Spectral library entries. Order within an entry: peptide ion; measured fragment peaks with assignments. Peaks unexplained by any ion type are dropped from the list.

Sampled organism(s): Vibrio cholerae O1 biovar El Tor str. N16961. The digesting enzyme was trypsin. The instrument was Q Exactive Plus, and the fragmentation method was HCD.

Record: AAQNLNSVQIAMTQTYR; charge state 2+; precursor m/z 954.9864
101.071 | 0.337 = immonium Q; 136.075 | 0.419 = immonium Y; 143.081 | 0.093 = b2; 175.118 | 0.424 = y1; 185.129 | 0.068 = int IA; 187.108 | 0.077 = int SV; 228.134 | 0.083 = int NL; 243.108 | 0.080 = int QN;
271.138 | 0.101 = b3; 385.181 | 0.281 = b4; 439.227 | 0.132 = y3; 470.268 | 0.106 = a5; 481.239 | 0.080 = b5-NH3; 498.263 | 0.308 = b5; 567.287 | 0.088 = y4; 668.333 | 0.145 = y5;
799.374 | 0.391 = y6; 870.409 | 0.828 = y7; 983.498 | 0.502 = y8; 1111.555 | 1.000 = y9; 1210.604 | 0.361 = y10; 1297.648 | 0.678 = y11; 1394.664 | 0.093 = y12-NH3; 1411.697 | 0.841 = y12
Posterior probability: 0.99

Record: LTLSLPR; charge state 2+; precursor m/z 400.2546
175.118 | 0.088 = y1; 187.143 | 0.562 = a2; 197.128 | 0.109 = b2-H2O; 201.123 | 0.068 = int LS; 215.139 | 0.216 = b2; 255.143 | 0.248 = y2-NH3; 272.170 | 0.129 = y2; 472.286 | 0.576 = y4;
585.369 | 1.000 = y5; 686.419 | 0.499 = y6
Posterior probability: 0.99

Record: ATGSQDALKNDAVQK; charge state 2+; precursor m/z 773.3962
101.071 | 0.440 = immonium Q; 129.102 | 0.804 = y1-H2O; 130.086 | 0.394 = y1-NH3; 145.097 | 0.225 = a2; 147.112 | 0.924 = y1; 155.081 | 0.081 = b2-H2O; 173.091 | 0.337 = b2; 212.102 | 0.301 = b3-H2O;
244.092 | 0.138 = int QD; 257.159 | 0.798 = y2-H2O; 258.143 | 0.998 = y2-NH3; 275.170 | 0.799 = y2; 299.134 | 0.138 = b4-H2O; 301.113 | 0.078 = int NDA; 317.145 | 0.158 = b4; 374.237 | 0.359 = y3;
388.147 | 0.181 = int GSQD; 445.274 | 0.654 = y4; 542.221 | 0.182 = b6-H2O; 560.228 | 0.232 = b6; 560.300 | 0.252 = y5; 613.250 | 0.246 = b7-H2O; 615.327 | 0.087 = y11^2+; 631.263 | 0.147 = b7;
656.335 | 0.210 = y6-H2O; 657.323 | 0.078 = y6-NH3; 658.843 | 0.180 = y12^2+; 674.345 | 0.598 = y6; 687.349 | 0.514 = y13^2+; 726.344 | 0.336 = b8-H2O; 737.875 | 0.249 = y14^2+; 744.345 | 0.375 = b8;
764.393 | 0.327 = precursor-H2O^2+; 764.884 | 0.460 = precursor-NH3^2+; 785.408 | 0.084 = y7-NH3; 802.437 | 1.000 = y7; 915.519 | 0.664 = y8; 986.562 | 0.707 = y9; 1101.573 | 0.989 = y10; 1172.542 | 0.346 = b12;
1212.619 | 0.192 = y11-NH3; 1254.596 | 0.202 = b13-NH3; 1271.616 | 0.640 = b13; 1373.687 | 0.219 = y13; 1399.675 | 0.082 = b14
Posterior probability: 0.99

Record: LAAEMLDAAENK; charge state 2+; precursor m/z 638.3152
102.055 | 0.123 = immonium E; 104.053 | 0.104 = immonium M; 129.102 | 0.477 = y1-H2O; 130.086 | 0.135 = y1-NH3; 147.113 | 0.209 = y1; 157.133 | 0.792 = a2; 185.128 | 1.000 = b2; 256.165 | 0.213 = b3;
261.155 | 0.290 = y2; 272.125 | 0.136 = int AAE; 332.127 | 0.109 = int AEM; 372.187 | 0.130 = y3-H2O; 385.210 | 0.120 = b4; 390.199 | 0.135 = y3; 461.237 | 0.267 = y4; 532.272 | 0.359 = y5;
647.297 | 0.468 = y6; 760.385 | 0.630 = y7; 891.423 | 0.586 = y8; 1020.468 | 0.320 = y9; 1091.501 | 0.596 = y10; 1162.550 | 0.198 = y11
Posterior probability: 0.99